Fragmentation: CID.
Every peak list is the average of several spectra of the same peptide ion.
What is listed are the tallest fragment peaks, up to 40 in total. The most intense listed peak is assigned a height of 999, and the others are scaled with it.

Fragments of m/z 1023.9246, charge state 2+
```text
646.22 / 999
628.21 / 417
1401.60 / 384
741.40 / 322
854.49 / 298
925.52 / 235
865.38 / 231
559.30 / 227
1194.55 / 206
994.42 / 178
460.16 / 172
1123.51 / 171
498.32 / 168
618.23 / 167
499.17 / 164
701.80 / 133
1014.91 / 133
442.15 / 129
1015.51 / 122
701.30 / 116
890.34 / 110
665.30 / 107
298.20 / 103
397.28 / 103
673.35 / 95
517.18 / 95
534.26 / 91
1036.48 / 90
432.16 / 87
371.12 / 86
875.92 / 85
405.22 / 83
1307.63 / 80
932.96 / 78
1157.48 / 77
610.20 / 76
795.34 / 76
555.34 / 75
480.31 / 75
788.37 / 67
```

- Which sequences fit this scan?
  #1 ESDGAGEPFYEAEMEVMR: 0.99

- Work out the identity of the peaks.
  b4-H2O at 371.12; y3 at 405.22; a5 at 432.16; b5-H2O at 442.15; b5 at 460.16; b6-H2O at 499.17; b6 at 517.18; y4 at 534.26; a7 at 618.23; b7-H2O at 628.21; b7 at 646.22; y5 at 665.30; y11 2+ at 701.30; y11 2+ isotope at 701.80; y7 at 865.38; b9 at 890.34; y8 at 994.42; precursor-H2O 2+ at 1014.91; y9 at 1157.48; y11 at 1401.60

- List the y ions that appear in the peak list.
  y3, y4, y5, y7, y8, y9 and y11.

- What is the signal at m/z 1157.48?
  Assignment for m/z 1157.48: y9, i.e. the last 9 residues (YEAEMEVMR), charge 1+.